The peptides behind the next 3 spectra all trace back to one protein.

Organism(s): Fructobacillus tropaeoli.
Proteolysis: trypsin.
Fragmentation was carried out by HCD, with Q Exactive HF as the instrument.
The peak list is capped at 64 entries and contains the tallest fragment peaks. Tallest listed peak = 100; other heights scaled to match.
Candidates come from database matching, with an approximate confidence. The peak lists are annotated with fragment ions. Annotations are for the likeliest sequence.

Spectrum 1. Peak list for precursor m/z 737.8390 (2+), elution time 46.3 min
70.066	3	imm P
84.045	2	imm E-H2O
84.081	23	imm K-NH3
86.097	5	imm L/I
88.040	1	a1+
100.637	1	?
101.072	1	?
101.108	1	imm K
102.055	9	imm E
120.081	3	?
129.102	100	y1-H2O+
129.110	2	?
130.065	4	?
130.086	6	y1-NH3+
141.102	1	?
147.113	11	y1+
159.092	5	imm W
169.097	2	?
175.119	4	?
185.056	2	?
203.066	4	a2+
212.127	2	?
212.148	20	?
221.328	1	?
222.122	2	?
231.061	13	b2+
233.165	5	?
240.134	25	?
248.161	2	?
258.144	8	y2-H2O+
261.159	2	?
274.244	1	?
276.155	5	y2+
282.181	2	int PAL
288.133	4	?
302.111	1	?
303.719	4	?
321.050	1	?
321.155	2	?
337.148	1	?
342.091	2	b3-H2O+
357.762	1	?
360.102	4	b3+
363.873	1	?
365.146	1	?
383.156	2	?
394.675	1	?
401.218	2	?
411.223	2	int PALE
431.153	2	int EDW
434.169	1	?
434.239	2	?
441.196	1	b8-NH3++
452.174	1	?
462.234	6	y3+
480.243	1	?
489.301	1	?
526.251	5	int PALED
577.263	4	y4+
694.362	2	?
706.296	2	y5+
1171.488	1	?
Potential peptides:
  DDEKPALEDWEK, probability 0.99

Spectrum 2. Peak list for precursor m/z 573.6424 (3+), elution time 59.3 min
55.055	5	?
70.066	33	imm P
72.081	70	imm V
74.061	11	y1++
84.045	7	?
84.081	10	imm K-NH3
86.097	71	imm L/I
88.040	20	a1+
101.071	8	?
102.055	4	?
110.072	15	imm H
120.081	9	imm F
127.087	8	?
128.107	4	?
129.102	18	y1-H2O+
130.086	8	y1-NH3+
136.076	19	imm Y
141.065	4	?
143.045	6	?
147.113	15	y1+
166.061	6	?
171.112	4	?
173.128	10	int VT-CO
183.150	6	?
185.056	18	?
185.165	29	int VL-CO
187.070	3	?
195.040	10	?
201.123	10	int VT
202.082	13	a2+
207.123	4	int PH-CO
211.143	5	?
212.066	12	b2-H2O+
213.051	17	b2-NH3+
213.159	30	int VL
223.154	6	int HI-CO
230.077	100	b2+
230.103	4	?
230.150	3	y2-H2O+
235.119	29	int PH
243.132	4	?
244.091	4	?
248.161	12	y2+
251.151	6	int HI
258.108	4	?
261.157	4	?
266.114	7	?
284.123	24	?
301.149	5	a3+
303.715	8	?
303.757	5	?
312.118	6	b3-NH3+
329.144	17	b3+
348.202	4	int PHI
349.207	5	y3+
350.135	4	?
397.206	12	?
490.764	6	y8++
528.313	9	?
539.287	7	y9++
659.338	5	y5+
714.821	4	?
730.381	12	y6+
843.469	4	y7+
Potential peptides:
  DNVLVTPHIAFYTTK, probability 0.99

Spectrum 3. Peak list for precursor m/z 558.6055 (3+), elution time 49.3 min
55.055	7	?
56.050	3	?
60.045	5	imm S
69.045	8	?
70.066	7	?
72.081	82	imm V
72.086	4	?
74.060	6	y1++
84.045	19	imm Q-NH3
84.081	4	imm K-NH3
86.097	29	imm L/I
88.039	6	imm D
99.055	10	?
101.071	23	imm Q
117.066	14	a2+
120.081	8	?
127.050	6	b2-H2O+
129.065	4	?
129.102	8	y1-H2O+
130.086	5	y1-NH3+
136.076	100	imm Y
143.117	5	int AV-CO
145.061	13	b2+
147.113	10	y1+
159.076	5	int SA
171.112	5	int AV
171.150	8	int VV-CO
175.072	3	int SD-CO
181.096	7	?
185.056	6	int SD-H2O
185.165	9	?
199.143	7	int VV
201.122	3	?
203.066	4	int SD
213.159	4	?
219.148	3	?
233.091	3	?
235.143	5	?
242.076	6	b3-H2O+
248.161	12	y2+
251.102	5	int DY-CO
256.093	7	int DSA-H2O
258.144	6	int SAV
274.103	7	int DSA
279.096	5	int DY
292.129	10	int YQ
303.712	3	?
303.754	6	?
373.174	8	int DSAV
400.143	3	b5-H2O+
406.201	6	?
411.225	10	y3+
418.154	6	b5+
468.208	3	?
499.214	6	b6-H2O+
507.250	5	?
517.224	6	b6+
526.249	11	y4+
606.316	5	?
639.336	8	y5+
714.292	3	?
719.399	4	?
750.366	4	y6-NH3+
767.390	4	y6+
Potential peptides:
  GSDSAVVYQQLDYTK, probability 0.99

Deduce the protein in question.
D-lactate dehydrogenase (FTRO_0060350, A0A3F3HFV6).

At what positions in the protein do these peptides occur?
DDEKPALEDWEK (10-21), GSDSAVVYQQLDYTK (45-59), DNVLVTPHIAFYTTK (289-303).

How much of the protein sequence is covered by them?
Together they cover 42 out of 331 residues (13%).